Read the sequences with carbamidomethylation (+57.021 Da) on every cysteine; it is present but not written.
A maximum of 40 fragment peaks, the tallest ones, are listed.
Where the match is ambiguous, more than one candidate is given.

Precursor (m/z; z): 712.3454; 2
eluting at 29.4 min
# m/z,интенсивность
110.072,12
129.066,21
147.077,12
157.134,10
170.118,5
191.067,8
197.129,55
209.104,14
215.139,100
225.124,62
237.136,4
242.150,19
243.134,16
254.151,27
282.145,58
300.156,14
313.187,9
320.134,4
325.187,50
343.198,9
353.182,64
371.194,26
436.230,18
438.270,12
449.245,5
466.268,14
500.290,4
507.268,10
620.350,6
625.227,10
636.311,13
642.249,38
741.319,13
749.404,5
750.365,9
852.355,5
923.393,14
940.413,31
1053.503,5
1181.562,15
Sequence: EIGAIAQVHAENGD
Confidence: 0.50
Could also be: ELGAIAQVHAENGD (0.50)
These differ only by I and L, which have the same mass.
Precursor neutral mass: 1422.676 Da
Interpreted peaks (first sequence):
* 110.072 = Imm-H
* 129.066 = int. GA
* 191.067 = y2
* 209.104 = int. HA
* 215.139 = a2
* 225.124 = b2-H2O
* 237.136 = int. VH
* 242.150 = int. IGA
* 243.134 = b2
* 282.145 = b3-H2O
* 300.156 = b3
* 313.187 = int. IAQ
* 343.198 = a4
* 353.182 = b4-H2O
* 371.194 = b4
* 436.230 = int. AQVH
* 466.268 = b5-H2O
* 625.227 = y6-NH3
* 642.249 = y6
* 741.319 = y7
* 852.355 = y8-NH3
* 923.393 = y9-NH3
* 940.413 = y9
* 1053.503 = y10
* 1181.562 = y12

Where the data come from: Sample source (organism): Homo sapiens. Fragmentation method: HCD.